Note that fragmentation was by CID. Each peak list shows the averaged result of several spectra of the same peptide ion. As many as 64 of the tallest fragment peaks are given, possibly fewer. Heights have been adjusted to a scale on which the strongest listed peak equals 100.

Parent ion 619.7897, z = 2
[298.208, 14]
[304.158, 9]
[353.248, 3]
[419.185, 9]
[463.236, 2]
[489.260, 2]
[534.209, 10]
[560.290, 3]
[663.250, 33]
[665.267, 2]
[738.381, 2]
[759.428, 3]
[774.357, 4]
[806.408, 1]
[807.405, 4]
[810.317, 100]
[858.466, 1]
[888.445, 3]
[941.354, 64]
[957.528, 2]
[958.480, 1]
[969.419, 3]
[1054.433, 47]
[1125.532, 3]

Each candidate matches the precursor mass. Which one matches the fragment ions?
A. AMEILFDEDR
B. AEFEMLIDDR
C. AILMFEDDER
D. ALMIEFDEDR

Choose C, AILMFEDDER. Ion types: b and y; matched: 2 for A, 0 for B, 8 for C and 4 for D.

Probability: 0.99
Fragment assignments:
298.208 → b3+
304.158 → y2+
419.185 → y3+
534.209 → y4+
663.250 → y5+
810.317 → y6+
941.354 → y7+
1054.433 → y8+